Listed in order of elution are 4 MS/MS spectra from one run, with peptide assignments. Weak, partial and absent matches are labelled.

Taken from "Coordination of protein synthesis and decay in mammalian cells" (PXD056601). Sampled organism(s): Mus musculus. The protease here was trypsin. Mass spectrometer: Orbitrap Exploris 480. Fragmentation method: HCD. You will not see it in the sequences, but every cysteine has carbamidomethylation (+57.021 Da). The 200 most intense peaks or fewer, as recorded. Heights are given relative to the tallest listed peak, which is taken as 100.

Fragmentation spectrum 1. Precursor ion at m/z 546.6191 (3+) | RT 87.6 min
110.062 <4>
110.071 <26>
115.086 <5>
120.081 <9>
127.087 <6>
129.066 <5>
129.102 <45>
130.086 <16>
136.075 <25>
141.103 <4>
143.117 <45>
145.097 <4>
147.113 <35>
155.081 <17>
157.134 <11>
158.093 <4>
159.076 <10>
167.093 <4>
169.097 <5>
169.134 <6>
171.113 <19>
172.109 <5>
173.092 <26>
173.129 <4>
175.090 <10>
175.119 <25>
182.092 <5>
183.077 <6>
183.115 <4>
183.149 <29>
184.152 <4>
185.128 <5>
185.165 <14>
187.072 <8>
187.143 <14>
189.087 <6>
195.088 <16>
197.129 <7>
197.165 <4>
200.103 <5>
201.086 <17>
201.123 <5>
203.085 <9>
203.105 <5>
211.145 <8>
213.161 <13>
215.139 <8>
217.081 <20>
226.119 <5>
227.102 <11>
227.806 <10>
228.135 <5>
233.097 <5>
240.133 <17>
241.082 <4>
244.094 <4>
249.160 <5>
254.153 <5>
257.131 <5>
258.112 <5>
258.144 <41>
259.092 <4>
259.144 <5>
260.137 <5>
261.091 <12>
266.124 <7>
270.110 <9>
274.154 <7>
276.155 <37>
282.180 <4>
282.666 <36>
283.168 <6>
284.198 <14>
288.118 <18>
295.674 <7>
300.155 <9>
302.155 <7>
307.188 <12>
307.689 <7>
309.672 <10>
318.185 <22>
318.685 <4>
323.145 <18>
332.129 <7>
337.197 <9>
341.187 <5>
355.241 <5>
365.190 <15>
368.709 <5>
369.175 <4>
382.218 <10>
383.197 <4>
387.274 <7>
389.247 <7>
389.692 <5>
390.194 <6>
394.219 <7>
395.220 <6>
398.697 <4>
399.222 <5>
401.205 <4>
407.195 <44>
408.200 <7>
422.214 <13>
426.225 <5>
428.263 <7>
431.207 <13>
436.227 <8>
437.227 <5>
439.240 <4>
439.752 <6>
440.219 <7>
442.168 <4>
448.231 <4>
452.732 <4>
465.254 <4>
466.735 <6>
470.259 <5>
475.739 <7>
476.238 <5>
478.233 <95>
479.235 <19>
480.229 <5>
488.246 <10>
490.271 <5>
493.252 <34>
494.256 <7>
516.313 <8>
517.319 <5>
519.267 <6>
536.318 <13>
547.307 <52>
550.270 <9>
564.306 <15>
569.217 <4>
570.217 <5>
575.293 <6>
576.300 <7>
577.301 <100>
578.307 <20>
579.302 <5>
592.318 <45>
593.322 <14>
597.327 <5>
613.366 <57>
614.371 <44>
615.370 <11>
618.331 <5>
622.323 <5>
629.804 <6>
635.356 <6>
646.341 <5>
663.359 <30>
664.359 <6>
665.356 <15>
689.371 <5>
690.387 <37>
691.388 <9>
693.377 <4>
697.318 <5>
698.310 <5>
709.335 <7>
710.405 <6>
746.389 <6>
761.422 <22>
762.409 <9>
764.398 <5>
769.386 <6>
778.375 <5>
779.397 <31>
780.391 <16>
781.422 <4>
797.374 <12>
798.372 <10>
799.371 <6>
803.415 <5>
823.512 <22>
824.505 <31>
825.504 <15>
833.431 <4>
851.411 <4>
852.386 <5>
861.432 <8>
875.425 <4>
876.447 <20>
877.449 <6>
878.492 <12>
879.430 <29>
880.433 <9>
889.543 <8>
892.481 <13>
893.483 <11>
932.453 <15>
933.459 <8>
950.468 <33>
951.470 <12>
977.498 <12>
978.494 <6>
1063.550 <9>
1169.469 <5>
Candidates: {"GLGHQVATDALVAM[Oxidation]E[Dehydrated]K": 0.85}
Backbone bonds with an ion: 12 of 15; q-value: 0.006; From protein: RNA-splicing ligase RtcB homolog (Rtcb, Q99LF4)
Ions assigned: 147.113 is y1 | 258.144 is y2 | 575.293 is y5 | 488.246 is y9^2 | 171.113 is b2 | 228.135 is b3 | 365.190 is b4 | 493.252 is b5 | 592.318 is b6 | 663.359 is b7 | 764.398 is b8 | 879.430 is b9 | 440.219 is b9^2 | 950.468 is b10 | 475.739 is b10^2 | 1063.550 is b11 | 129.102 is y1-18 | 130.086 is y1-17 | 240.133 is y2-18 | 746.389 is b8-18 | 861.432 is b9-18 | 431.207 is b9-18^2 | 932.453 is b10-18 | 466.735 is b10-18^2 | 143.117 is a2 | 337.197 is a4 | 465.254 is a5 | 270.110 is int ATD-18 | 284.198 is int ALV | 288.118 is int ATD | 300.155 is int DAL | 323.145 is int GHQ | 399.222 is int DALV | 401.205 is int TDAL | 422.214 is int GHQV | 436.227 is int LGHQ | 110.071 is immonium H | 437.227 is int LGHQ isotope | 476.238 is b10^2 isotope | 494.256 is b5 isotope | 593.322 is b6 isotope | 664.359 is b7 isotope | 880.433 is b9 isotope | 933.459 is b10-18 isotope | 951.470 is b10 isotope

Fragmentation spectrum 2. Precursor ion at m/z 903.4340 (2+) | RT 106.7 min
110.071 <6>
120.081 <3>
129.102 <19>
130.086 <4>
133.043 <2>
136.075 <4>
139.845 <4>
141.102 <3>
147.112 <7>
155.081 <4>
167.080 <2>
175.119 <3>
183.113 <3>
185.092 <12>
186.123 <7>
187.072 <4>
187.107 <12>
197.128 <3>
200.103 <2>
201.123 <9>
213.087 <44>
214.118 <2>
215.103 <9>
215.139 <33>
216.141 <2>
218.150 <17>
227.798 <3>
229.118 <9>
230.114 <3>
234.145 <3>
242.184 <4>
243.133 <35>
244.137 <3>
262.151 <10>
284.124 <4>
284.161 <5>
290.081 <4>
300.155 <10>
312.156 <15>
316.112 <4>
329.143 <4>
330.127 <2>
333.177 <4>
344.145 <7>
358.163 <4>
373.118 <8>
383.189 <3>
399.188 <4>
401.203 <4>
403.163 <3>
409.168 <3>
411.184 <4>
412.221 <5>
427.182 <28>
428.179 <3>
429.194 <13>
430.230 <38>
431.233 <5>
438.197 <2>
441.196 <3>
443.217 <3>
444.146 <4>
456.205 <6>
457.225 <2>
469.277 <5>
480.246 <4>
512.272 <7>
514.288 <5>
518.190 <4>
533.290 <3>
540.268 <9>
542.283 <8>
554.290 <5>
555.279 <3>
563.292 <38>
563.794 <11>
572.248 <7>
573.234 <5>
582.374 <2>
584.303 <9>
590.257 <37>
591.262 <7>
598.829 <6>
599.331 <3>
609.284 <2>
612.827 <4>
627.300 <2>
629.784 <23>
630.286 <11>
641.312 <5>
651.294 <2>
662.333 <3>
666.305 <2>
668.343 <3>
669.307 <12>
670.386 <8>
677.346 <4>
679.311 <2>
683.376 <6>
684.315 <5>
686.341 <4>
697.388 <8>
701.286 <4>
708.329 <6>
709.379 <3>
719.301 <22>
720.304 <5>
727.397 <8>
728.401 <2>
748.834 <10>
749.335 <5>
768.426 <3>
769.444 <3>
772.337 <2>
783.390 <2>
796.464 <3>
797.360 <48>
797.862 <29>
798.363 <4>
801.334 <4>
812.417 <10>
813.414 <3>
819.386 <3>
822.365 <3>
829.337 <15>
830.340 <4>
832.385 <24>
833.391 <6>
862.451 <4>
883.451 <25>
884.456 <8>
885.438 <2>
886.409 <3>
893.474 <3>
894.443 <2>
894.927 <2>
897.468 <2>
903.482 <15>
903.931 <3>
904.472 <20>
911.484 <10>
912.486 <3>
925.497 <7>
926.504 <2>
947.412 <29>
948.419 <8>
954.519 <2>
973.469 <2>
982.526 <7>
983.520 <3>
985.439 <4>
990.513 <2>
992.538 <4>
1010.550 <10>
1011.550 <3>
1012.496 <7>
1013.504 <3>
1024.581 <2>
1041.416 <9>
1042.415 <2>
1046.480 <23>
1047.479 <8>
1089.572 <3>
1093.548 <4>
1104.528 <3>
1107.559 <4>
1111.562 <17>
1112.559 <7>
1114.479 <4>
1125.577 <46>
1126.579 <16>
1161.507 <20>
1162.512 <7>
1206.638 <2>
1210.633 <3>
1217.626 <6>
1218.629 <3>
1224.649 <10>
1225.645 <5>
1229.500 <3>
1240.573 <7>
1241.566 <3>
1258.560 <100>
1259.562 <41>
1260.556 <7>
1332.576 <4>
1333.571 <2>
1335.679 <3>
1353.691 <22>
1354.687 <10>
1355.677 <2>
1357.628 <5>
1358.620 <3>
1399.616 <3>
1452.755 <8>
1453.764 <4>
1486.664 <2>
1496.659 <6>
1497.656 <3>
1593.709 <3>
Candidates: not identified

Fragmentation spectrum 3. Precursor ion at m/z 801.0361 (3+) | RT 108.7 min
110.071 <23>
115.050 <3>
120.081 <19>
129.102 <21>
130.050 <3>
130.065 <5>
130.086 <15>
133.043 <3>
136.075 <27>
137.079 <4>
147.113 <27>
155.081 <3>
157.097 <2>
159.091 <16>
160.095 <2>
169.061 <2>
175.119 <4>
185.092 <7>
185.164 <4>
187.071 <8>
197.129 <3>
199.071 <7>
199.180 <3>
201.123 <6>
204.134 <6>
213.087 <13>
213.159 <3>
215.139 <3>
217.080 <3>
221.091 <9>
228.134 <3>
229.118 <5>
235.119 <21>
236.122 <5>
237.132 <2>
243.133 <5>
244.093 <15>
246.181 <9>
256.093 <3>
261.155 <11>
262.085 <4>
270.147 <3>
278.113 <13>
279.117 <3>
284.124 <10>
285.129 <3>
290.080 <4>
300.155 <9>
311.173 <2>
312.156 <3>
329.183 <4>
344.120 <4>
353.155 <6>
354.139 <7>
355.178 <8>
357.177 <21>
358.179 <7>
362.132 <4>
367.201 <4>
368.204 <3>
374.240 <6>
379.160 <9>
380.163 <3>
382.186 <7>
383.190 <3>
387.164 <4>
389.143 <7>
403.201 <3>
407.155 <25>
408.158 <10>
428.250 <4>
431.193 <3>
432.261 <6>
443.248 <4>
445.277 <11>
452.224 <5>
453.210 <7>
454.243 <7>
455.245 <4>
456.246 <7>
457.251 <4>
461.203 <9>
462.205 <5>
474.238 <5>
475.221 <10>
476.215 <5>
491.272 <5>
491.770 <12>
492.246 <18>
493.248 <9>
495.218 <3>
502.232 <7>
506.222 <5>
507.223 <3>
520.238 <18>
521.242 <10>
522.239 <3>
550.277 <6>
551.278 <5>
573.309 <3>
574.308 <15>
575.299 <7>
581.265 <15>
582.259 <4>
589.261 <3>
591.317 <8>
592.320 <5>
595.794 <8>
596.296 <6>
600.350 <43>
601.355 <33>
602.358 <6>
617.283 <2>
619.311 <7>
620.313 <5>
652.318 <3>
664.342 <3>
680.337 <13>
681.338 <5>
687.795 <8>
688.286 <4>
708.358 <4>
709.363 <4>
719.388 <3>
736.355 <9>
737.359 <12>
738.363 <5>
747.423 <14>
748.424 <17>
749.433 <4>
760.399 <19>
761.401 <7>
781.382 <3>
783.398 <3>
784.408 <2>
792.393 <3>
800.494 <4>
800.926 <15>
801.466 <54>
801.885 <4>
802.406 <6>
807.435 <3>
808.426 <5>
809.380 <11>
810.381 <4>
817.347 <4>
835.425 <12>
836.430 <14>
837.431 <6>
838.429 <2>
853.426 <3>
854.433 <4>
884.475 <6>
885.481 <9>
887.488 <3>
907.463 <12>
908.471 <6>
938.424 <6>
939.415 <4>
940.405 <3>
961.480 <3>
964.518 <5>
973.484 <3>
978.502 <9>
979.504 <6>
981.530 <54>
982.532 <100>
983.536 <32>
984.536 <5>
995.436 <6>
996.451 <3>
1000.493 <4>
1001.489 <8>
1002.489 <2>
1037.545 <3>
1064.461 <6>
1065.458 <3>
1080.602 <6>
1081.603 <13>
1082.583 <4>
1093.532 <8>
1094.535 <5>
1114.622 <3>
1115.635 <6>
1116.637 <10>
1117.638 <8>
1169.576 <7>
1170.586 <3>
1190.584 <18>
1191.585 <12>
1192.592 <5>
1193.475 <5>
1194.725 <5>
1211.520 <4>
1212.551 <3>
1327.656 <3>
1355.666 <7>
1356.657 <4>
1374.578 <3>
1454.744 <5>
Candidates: {"SQ[Deamidated]HVQVEEGSEPDAFWEALGGK": 0.55, "SQHVQ[Deamidated]VEEGSEPDAFWEALGGK": 0.40}
Positional isomers that this scan does not fully resolve.
From protein: Gelsolin (Gsn, P13020)
Ions assigned for the leading candidate: 147.113 is y1 | 204.134 is y2 | 261.155 is y3 | 374.240 is y4 | 445.277 is y5 | 760.399 is y7 | 907.463 is y8 | 454.243 is y8^2 | 978.502 is y9 | 1093.532 is y10 | 1190.584 is y11 | 595.794 is y11^2 | 217.080 is b2 | 354.139 is b3 | 453.210 is b4 | 581.265 is b5 | 680.337 is b6 | 809.380 is b7 | 938.424 is b8 | 995.436 is b9 | 1211.520 is b11 | 129.102 is y1-18 | 130.086 is y1-17 | 428.250 is y5-17 | 961.480 is y9-17 | 199.071 is b2-18 | 169.061 is b3-17^2 | 461.203 is b8-17^2 | 1064.461 is b10-18 | 781.382 is a7 | 228.134 is int LGG | 284.124 is int PDA | 357.177 is int QVE | 387.164 is int WEA | 431.193 is int PDAF | 456.246 is int VQVE | 110.071 is immonium H | 120.081 is immonium F | 159.091 is immonium W | 160.095 is immonium W isotope | 285.129 is int PDA isotope | 358.179 is int QVE isotope | 457.251 is int VQVE isotope | 596.296 is y11^2 isotope | 681.338 is b6 isotope | 761.401 is y7 isotope | 810.381 is b7 isotope | 908.471 is y8 isotope | 979.504 is y9 isotope | 1065.458 is b10-18 isotope | 1094.535 is y10 isotope | 1191.585 is y11 isotope | 1192.592 is y11 2nd isotope

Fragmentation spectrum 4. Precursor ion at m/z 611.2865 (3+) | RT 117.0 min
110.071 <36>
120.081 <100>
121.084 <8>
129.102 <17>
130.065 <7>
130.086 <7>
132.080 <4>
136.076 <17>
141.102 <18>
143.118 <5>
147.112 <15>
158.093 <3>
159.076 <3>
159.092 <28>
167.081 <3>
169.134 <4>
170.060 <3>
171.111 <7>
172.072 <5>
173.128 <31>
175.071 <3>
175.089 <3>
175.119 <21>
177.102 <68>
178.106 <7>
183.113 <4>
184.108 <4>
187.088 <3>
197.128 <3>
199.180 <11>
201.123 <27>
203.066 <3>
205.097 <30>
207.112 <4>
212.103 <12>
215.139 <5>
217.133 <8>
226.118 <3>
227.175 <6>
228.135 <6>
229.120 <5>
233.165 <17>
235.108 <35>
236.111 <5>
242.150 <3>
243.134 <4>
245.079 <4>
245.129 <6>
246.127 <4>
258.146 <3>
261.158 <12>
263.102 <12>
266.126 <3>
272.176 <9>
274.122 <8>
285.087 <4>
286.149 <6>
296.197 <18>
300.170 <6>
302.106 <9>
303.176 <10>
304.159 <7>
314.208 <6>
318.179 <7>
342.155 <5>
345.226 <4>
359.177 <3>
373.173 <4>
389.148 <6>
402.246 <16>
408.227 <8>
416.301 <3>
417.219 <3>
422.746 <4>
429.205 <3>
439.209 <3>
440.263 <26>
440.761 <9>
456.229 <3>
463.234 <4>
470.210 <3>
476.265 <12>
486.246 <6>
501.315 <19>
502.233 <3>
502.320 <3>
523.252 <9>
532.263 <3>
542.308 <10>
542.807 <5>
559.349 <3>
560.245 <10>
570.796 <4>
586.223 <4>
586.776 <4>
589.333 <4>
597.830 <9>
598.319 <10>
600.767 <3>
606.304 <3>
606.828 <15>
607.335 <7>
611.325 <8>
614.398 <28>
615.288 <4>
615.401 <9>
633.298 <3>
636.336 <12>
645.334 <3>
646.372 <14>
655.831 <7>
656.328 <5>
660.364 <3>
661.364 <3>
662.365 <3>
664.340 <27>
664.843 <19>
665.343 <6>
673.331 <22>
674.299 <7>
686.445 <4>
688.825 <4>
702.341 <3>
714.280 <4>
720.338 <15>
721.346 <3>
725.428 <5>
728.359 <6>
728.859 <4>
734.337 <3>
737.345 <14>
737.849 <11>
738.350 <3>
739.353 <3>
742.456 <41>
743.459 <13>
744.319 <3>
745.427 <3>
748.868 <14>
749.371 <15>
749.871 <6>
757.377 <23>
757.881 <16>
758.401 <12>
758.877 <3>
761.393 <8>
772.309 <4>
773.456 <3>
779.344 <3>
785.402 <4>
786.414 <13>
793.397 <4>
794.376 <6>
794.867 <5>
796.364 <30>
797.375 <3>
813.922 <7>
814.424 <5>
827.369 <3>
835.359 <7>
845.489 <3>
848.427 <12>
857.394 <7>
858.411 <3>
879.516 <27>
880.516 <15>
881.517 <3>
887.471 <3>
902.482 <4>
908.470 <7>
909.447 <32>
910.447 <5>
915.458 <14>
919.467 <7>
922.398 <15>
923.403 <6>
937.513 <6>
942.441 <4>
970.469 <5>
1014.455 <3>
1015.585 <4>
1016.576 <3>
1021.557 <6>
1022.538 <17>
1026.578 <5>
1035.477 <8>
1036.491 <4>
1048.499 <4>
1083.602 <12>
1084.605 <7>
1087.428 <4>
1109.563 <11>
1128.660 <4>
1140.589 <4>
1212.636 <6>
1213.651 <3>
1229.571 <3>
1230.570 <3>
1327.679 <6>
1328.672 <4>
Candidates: {"FPNPFGHLSDSFSHSR": 0.95}
Backbone bonds with an ion: 12 of 15; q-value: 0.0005; From protein: Sequestosome-1 (Sqstm1, Q64337); Termini: one end was not made by the enzyme
Ions assigned: 175.119 is y1 | 486.246 is y4 | 633.298 is y5 | 720.338 is y6 | 835.359 is y7 | 922.398 is y8 | 1035.477 is y9 | 586.776 is y10^2 | 1229.571 is y11 | 615.288 is y11^2 | 688.825 is y12^2 | 737.345 is y13^2 | 794.376 is y14^2 | 245.129 is b2 | 359.177 is b3 | 456.229 is b4 | 158.093 is y1-17 | 235.108 is y4-17^2 | 702.341 is y6-18 | 217.133 is a2 | 342.155 is int FGH | 439.209 is int PFGH | 110.071 is immonium H | 120.081 is immonium F | 121.084 is immonium F isotope | 721.346 is y6 isotope | 737.849 is y13^2 isotope | 738.350 is y13^2 2nd isotope | 923.403 is y8 isotope | 1230.570 is y11 isotope